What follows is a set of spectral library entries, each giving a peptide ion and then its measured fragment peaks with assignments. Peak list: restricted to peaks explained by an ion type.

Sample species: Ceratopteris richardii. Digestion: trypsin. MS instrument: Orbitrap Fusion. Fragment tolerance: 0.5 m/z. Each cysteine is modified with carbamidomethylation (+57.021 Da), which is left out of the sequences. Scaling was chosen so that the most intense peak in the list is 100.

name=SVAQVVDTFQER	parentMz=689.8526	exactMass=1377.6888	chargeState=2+
467.32[17%] b(5)-H2O
485.21[27%] b(5)
561.34[14%] y(9)²⁺ or y(4)-H2O
579.28[15%] y(4)
584.39[32%] b(6)
596.99[46%] y(10)²⁺
681.04[100%] prec-H2O²⁺
795.37[50%] y(6)
796.43[29%] y(6) 13C
800.40[19%] b(8)
894.39[76%] y(7)
895.30[47%] y(7) 13C
993.43[18%] y(8)
Reliability: 99%